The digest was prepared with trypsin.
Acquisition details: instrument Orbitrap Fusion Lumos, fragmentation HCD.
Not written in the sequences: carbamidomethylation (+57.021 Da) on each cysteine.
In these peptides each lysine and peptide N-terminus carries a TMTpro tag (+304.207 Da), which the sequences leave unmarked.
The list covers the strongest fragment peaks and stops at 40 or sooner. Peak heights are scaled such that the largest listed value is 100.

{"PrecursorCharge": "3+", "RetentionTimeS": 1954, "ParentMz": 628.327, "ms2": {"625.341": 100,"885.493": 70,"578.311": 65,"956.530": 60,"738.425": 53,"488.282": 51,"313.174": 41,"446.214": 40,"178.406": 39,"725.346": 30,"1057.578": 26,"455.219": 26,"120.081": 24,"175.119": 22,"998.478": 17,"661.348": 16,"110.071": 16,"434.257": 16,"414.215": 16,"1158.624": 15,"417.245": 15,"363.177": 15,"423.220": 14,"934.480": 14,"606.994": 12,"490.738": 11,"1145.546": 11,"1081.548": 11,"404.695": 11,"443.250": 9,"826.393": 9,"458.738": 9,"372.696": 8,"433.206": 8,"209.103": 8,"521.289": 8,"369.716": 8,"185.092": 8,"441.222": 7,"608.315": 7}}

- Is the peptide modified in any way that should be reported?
  Yes. Present: oxidation on M4.

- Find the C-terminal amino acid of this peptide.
  Arginine [R].

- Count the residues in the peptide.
  It has 14 residues.

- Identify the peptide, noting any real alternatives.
  ESGM[+15.9949]TTAFIHALER - secure

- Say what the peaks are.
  {"625.34": "y5", "885.49": "y7", "578.31": "b3", "956.53": "y8", "738.43": "y6", "488.28": "y4", "313.17": "y5 2+", "725.35": "b4", "1057.58": "y9", "120.08": "F immonium", "175.12": "y1", "998.48": "b7", "661.35": "b4-CH4SO", "110.07": "H immonium", "434.26": "b1", "1158.62": "y10", "417.25": "y3", "934.48": "b7-CH4SO", "606.99": "precursor-CH4SO 3+", "1145.55": "b8", "1081.55": "b8-CH4SO", "443.25": "y7 2+", "826.39": "b5", "209.10": "HA internal", "521.29": "b2", "369.72": "y6 2+", "608.32": "y5-NH3"}

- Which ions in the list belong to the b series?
  b1, b2, b3, b4, b5, b7 and b8.